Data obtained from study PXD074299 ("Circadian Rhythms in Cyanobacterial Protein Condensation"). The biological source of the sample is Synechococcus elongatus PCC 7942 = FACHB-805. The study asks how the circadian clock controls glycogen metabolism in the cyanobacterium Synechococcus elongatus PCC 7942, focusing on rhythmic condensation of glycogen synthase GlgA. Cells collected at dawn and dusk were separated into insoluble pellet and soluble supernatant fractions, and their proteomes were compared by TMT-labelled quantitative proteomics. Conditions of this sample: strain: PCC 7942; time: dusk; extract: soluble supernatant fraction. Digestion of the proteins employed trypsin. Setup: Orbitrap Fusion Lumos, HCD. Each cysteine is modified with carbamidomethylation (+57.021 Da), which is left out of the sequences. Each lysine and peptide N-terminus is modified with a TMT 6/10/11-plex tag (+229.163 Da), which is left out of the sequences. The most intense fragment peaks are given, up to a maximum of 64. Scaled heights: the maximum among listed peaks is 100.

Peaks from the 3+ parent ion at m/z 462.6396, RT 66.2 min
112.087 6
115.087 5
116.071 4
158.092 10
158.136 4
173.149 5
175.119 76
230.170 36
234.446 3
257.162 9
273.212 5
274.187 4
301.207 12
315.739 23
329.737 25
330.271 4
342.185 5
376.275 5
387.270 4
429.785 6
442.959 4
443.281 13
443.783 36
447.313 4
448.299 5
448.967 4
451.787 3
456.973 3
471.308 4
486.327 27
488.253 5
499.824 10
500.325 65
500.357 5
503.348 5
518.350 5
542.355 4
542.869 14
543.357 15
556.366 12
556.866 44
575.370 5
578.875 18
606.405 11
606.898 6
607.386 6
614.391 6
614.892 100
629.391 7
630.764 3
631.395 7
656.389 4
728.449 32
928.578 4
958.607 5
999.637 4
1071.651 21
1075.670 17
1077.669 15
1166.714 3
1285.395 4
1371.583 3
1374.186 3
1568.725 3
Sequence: AKPMLLVR
Estimated confidence: very high, 99%
Modified residues: only the fixed ones; Calculated mass: 1384.8994 Da; Bonds covered: 7 of 7; Specificity: one end was not made by the enzyme; Order taken from the database: none
Peaks accounted for:
imm(R-NH3): 112.087
y_1-NH3: 158.092
y_1: 175.119
whole tag: 230.170
y_2-NH3: 257.162
a_1: 273.212
y_2: 274.187
b_1: 301.207
b_2 2+: 329.737
internal-PML: 342.185
y_3: 387.270
b_4 2+: 443.783
b_5 2+: 500.325
y_4: 500.357
y_7 2+: 543.357
b_6 2+: 556.866
b_7 2+: 606.405
b_7 2+ 13C: 606.898
y_5: 631.395
y_6: 728.449
b_5: 999.637